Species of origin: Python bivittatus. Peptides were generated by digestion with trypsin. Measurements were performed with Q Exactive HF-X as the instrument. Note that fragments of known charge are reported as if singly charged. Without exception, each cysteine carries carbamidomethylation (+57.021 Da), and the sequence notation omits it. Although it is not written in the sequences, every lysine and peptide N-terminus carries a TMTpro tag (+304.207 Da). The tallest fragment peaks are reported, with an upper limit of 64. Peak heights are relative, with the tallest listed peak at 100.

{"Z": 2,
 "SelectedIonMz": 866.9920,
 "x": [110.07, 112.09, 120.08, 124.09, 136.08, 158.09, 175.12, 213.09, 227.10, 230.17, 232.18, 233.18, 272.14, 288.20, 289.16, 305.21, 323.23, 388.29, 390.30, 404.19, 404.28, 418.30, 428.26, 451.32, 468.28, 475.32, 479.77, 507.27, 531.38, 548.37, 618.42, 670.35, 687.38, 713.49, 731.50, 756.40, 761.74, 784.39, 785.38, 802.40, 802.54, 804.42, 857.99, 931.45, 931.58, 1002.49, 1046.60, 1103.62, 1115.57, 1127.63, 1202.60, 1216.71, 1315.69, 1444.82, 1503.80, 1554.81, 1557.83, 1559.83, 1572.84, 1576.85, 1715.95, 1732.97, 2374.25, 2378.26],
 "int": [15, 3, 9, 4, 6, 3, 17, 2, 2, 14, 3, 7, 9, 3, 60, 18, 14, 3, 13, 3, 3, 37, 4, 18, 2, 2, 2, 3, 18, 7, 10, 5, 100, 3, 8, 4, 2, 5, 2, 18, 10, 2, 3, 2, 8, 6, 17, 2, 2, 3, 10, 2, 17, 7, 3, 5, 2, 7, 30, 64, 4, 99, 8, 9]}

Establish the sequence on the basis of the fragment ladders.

The neutral mass of the precursor (m/z 866.9920, 2+) is 1731.969 Da.

Stepping through the y ions from the C-terminus, beginning from water plus a proton (19.018):
y1 175.12: +156.10 = R
y2 289.16: +114.04 = N
y3 404.19: +115.03 = D
y 687.38: +283.19 = an unresolved gap
y 802.40: +115.02 = perhaps D
y 931.45: +129.05 = E
y 1002.49: +71.04 = A
y 1115.57: +113.08 = L/I
y 1202.60: +87.03 = S
y 1315.69: +113.09 = L/I
Gap from the last y ion to MH+: 417.29 = L/I with the terminal +304.21

b series (read from the N-terminus; start 1.007, a proton):
b1 418.30: +417.29 = L/I with the terminal +304.21
b2 531.38: +113.08 = L/I
b3 618.42: +87.04 = S
b4 731.50: +113.08 = L/I
b5 802.54: +71.04 = A
b6 931.58: +129.04 = E
b7 1046.60: +115.02 = perhaps D
b8 1103.62: +57.02 = G
b9 1216.71: +113.09 = L/I
b11 1444.82: +228.11 = a gap that could be D + L/I, or E + V, or M + P
From the end of the b ladder to the whole peptide (MH+, less water): 270.15 = a gap that could be N + R

Across the two ladders, b 1216.71 to the complement of y 404.19: 113.08 = L/I

Result: LLSLAE<gap 115.02>GLLDNR, incomplete where a mass is shown. I and L are not distinguished.

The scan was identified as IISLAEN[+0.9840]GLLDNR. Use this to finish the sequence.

- N[+0.9840]: calculated 115.027, observed 115.02
Total: 1731.969 Da calculated, 1731.969 Da from the precursor.

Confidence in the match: very strong
Labelled peaks: 112.09 imm(R-NH3); 158.09 y1-NH3; 175.12 y1; 272.14 y2-NH3; 289.16 y2; 305.21 tag ion; 390.30 a1; 404.19 y3; 418.30 b1; 531.38 b2; 618.42 b3; 670.35 y6-NH3; 687.38 y6; 713.49 b4-H2O; 731.50 b4; 784.39 y7-H2O; 785.38 y7-NH3; 802.40 y7; 802.54 b5; 857.99 precursor-H2O++; 931.45 y8; 931.58 b6; 1002.49 y9; 1046.60 b7; 1103.62 b8; 1115.57 y10; 1202.60 y11; 1216.71 b9; 1315.69 y12; 1444.82 b11; 1732.97 precursor